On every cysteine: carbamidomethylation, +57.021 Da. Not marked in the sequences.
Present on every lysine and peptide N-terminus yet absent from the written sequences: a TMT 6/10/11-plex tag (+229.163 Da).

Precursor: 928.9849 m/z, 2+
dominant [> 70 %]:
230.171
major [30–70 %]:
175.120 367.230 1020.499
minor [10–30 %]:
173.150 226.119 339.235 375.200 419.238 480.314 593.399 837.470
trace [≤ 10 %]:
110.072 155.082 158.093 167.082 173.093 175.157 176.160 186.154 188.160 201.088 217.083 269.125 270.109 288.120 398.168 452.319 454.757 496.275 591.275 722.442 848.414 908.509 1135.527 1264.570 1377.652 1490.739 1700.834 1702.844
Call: HLLEN(deam)ATASVSEAER (99%)
Mods: deamidation on N5
Elemental formula: C75[13C]4H130N21[15N]O29
Calculated mass: 1855.9479 Da
Share of listed intensity explained: 83%
Taxon: Mus musculus
Fragment ions: y1 = 175.120, y3 = 375.200, y5 = 591.275, y8 = 848.414, y10 = 1020.499, y11 = 1135.527, y12 = 1264.570, y13 = 1377.652, y14 = 1490.739, b1 = 367.230, b2 = 480.314, b3 = 593.399, b4 = 722.442, b5 = 837.470, b6 = 908.509, y1-NH3 = 158.093, b7-H2O++ = 496.275, a1 = 339.235, a2 = 452.319, internal AT-H2O = 155.082, internal AT = 173.093, internal EA = 201.088, internal SE = 217.083, internal N(deam)AT-H2O = 270.109, internal N(deam)AT = 288.120, imm(H) = 110.072, tag ion = 230.171

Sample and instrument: The sample analysed here came from Mus musculus. Sample conditions: strain: C57BL/6J; material: pancreatic islets.